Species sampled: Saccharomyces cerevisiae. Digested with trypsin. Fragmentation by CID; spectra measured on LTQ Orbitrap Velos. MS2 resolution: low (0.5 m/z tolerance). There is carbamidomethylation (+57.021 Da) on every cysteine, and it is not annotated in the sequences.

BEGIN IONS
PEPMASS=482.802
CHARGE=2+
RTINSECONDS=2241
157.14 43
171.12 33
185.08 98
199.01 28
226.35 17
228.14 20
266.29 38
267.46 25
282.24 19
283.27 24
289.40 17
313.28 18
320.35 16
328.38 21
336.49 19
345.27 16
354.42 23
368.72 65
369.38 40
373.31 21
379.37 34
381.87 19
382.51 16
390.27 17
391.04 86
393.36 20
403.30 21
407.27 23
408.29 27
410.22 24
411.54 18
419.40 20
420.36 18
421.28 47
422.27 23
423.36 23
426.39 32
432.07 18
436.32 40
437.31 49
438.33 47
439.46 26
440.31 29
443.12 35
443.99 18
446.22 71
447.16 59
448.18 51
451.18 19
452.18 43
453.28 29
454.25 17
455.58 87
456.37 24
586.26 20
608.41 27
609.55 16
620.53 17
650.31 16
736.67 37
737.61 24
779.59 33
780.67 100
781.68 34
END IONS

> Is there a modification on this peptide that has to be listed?
Yes: a heavy SILAC label on K8.

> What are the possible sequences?
LACQLILK(+6)
Match probability: 95%
Competing matches: none in contention

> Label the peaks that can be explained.
157.14 [a2] | 185.08 [b2] | 266.29 [y2] | 345.27 [b3] | 379.37 [y3] | 391.04 [y6++] | 426.39 [y7++] | 586.26 [b5] | 620.53 [y5] | 780.67 [y6] | 781.68 [y6 isotope]

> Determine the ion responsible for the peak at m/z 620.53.
m/z 620.53, ion y5, the last 5 residues (QLILK), charge 1+.